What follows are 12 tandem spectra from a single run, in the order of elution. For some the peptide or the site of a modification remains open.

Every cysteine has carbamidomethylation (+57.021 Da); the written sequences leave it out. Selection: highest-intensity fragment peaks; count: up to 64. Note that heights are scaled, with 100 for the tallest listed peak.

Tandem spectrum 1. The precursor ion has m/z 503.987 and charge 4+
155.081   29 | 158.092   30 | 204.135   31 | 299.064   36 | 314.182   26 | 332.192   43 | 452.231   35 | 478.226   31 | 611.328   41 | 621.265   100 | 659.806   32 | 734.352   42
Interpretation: NATHAAEAANHADQAAHQGK (confidence 60%)
Assignments: 158.092 is a2, 204.135 is y2, 314.182 is y3-H2O, 332.192 is y3, 452.231 is y4-NH3, 611.328 is y6, 659.806 is y13++

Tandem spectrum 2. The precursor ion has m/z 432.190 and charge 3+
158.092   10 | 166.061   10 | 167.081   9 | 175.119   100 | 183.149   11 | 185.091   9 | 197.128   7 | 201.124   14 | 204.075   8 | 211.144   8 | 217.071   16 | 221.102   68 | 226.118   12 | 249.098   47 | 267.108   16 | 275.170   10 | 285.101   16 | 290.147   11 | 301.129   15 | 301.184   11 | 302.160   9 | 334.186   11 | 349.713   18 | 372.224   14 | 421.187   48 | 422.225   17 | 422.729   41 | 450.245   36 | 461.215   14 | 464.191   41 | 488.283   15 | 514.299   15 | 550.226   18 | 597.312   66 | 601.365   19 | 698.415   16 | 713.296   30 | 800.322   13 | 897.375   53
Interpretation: LM(+15.99)HPSYEMDR (confidence 99%)
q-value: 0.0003
Protein: Ribosomal large subunit pseudouridine synthase B (rluB, Q9HZ55)
Protein positions: 138-147
Assignments: 158.092 is y1-NH3, 175.119 is y1, 197.128 is b2-CH4SO, 267.108 is y4-NH3++, 290.147 is y2, 334.186 is b3-CH4SO, 421.187 is y3, 550.226 is y4, 713.296 is y5, 800.322 is y6, 897.375 is y7

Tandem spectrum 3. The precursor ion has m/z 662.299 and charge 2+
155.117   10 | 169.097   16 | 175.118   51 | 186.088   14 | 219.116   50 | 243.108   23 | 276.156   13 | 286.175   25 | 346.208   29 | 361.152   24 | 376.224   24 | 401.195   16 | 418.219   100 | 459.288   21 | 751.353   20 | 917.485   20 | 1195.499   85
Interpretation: KGEEEFADGWR (confidence 90%)
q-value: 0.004
Protein: Chaperone protein HtpG (htpG, Q9I3C5)
Protein positions: 185-195
Assignments: 169.097 is b2-NH3, 175.118 is y1, 401.195 is y3-NH3, 418.219 is y3, 751.353 is y6, 1195.499 is y10

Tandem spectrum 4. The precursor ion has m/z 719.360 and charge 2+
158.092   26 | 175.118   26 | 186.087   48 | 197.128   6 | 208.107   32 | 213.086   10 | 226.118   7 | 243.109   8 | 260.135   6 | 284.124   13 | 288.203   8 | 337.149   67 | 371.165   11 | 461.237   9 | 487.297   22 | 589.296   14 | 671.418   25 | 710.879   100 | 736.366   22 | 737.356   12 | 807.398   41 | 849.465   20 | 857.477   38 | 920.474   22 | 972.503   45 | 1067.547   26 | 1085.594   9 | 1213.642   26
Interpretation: NAGQFLAFQGDAAK (confidence 99%)
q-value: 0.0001
Protein: Malate synthase G (glcB, Q9I636)
Protein positions: 214-227
Assignments: 158.092 is a2, 186.087 is b2, 243.109 is b3, 371.165 is b4, 461.237 is y5, 589.296 is y6, 736.366 is y7, 807.398 is y8, 920.474 is y9, 1067.547 is y10
Likely also present: QPQLDGEAIAQLR (2+), giving 175.118 is y1, 226.118 is b2, 288.203 is y2, 487.297 is y4, 671.418 is y6, 857.477 is y8, 972.503 is y9, 1085.594 is y10

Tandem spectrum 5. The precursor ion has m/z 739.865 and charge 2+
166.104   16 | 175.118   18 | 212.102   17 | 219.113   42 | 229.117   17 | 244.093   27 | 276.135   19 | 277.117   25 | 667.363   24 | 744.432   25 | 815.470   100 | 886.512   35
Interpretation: DGAEGYAAVVNLGSR (confidence 90%)
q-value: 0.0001
Protein: YbaK/aminoacyl-tRNA synthetase-associated domain-containing protein (PA2301, Q9I1H4)
Protein positions: 74-88
Assignments: 175.118 is y1, 244.093 is b3, 744.432 is y7, 815.470 is y8, 886.512 is y9

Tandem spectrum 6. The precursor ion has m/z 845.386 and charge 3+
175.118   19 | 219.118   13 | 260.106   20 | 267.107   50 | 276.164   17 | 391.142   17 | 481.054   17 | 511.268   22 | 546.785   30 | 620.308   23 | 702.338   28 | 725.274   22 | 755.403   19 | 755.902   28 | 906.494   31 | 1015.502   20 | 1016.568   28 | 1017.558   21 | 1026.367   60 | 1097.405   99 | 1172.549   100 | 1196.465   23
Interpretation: LASHGLDLVDAM(+15.99)VVAADDSCSDEK (confidence 90%)
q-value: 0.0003
Protein: Dihydroxy-acid dehydratase (ilvD, Q9I6E0)
Protein positions: 155-178
Assignments: 511.268 is b10++, 546.785 is b11++, 620.308 is b12++, 725.274 is y6, 906.494 is b9, 1026.367 is y9, 1097.405 is y10, 1196.465 is y11

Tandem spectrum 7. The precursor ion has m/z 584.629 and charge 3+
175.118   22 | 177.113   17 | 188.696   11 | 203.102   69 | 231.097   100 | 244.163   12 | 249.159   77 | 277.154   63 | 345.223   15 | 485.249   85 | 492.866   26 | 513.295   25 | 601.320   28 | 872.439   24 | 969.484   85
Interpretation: TELYLYPGVDHAFAR (confidence 90%)
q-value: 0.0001
Protein: Dienelactone hydrolase family protein (PA2682, Q9I0F6)
Protein positions: 192-206
Assignments: 175.118 is y1, 203.102 is a2, 231.097 is b2, 249.159 is internal-LY-CO, 277.154 is internal-LY, 485.249 is y9++, 601.320 is y5, 872.439 is y8, 969.484 is y9

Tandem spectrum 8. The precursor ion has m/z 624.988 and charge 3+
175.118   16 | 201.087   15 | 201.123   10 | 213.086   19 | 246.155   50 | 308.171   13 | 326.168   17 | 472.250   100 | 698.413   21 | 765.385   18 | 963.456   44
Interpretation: GLHYTLDYPDLLPEAR (confidence 90%)
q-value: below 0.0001
Protein: L-aspartate oxidase (nadB, Q51363)
Protein positions: 512-527
Assignments: 175.118 is y1, 201.087 is internal-EA, 213.086 is internal-PD, 246.155 is y2, 308.171 is b3, 326.168 is internal-PDL, 472.250 is y4, 698.413 is y6, 963.456 is b8

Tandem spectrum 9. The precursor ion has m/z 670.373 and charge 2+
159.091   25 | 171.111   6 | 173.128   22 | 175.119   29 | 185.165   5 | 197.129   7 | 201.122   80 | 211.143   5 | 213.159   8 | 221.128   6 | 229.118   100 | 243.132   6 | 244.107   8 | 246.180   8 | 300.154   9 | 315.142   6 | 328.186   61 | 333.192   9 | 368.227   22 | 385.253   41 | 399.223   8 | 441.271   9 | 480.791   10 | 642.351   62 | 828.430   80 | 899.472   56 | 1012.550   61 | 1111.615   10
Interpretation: DLVLAWGAEPIR (confidence 99%)
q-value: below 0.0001
Protein: Rubredoxin-NAD(+) reductase (alkT, Q9HTK9)
Protein positions: 104-115
Assignments: 159.091 is immonium W, 175.119 is y1, 185.165 is internal-LV-CO, 201.122 is a2, 211.143 is internal-PI, 213.159 is internal-LV, 229.118 is b2, 244.107 is internal-WG, 315.142 is internal-AWG, 328.186 is b3, 368.227 is y3-NH3, 385.253 is y3, 441.271 is b4, 642.351 is y6, 828.430 is y7, 899.472 is y8, 1012.550 is y9, 1111.615 is y10

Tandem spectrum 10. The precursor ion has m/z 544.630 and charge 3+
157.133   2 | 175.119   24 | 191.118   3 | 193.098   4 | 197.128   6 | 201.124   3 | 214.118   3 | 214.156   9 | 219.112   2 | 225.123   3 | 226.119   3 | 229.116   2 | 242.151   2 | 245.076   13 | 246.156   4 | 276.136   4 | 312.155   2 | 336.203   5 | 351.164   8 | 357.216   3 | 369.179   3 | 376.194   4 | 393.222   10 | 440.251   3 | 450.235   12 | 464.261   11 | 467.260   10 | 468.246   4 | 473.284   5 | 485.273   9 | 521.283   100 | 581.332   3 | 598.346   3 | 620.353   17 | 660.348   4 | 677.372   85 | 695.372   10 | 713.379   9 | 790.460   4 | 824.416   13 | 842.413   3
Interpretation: QLGSVIDELGVGAFAR (confidence 99%)
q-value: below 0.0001
Protein: Triosephosphate isomerase (tpiA, Q9HV51)
Protein positions: 146-161
Assignments: 175.119 is y1, 191.118 is internal-AF-CO, 201.124 is internal-ID-CO, 214.118 is internal-GVG, 214.156 is a2, 219.112 is internal-AF, 225.123 is b2-NH3, 229.116 is internal-ID, 242.151 is b2, 245.076 is internal-DE, 246.156 is y2, 276.136 is internal-GAF, 357.216 is internal-LGSV, 369.179 is b4-NH3, 376.194 is y3-NH3, 393.222 is y3, 464.261 is y4, 467.260 is b5-H2O, 468.246 is b5-NH3, 485.273 is b5, 521.283 is y5, 581.332 is b6-NH3, 598.346 is b6, 620.353 is y6, 660.348 is y7-NH3, 677.372 is y7, 695.372 is b7-H2O, 713.379 is b7, 790.460 is y8, 824.416 is b8-H2O, 842.413 is b8

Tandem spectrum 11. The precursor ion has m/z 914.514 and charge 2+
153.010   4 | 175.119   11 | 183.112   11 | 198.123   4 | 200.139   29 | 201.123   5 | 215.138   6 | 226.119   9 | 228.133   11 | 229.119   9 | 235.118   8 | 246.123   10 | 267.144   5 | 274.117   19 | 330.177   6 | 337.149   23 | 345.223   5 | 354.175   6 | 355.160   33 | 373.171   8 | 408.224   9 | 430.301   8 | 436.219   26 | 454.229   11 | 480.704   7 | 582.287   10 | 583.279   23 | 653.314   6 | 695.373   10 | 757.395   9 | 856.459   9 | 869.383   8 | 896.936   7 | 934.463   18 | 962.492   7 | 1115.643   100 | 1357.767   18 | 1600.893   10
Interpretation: QVGSVEIPQEAFLAVLK (confidence 90%)
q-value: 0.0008
Protein: Elongation factor 4 (lepA, Q9I5G8)
Protein positions: 580-596
Assignments: 198.123 is internal-PQ-CO, 200.139 is a2, 201.123 is internal-VE-CO, 226.119 is internal-PQ, 228.133 is b2, 229.119 is internal-VE, 267.144 is b3-H2O, 354.175 is b4-H2O, 355.160 is b4-NH3, 373.171 is internal-GSVE, 430.301 is y4, 454.229 is b5-NH3, 582.287 is b6-H2O, 695.373 is b7-H2O, 1115.643 is y10, 1357.767 is y12, 1600.893 is y15

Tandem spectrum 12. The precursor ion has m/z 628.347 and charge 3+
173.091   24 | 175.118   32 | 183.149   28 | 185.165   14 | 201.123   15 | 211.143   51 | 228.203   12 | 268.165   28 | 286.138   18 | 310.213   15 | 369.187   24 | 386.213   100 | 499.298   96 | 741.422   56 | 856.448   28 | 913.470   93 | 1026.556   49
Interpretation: ATLFDPIVLGDLELPNR (confidence 99%)
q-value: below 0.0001
Protein: Xenobiotic reductase (xenB, Q9HW45)
Protein positions: 2-18
Assignments: 173.091 is b2, 175.118 is y1, 183.149 is internal-PI-CO, 211.143 is internal-PI, 268.165 is b3-H2O, 286.138 is internal-LGD, 310.213 is internal-PIV, 369.187 is y3-NH3, 386.213 is y3, 499.298 is y4, 741.422 is y6, 856.448 is y7, 913.470 is y8, 1026.556 is y9

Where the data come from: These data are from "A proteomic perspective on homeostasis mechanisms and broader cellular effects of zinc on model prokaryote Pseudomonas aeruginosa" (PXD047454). Organism: Pseudomonas aeruginosa PAO1. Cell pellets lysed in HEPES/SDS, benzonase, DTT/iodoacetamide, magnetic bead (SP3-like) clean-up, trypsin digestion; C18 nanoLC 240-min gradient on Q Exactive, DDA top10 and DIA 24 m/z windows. Sample details: material: cells; medium: M9 minimal medium; time: 16 h (mid-log phase). The digesting enzyme was trypsin. Measurements were performed with Q Exactive as the instrument.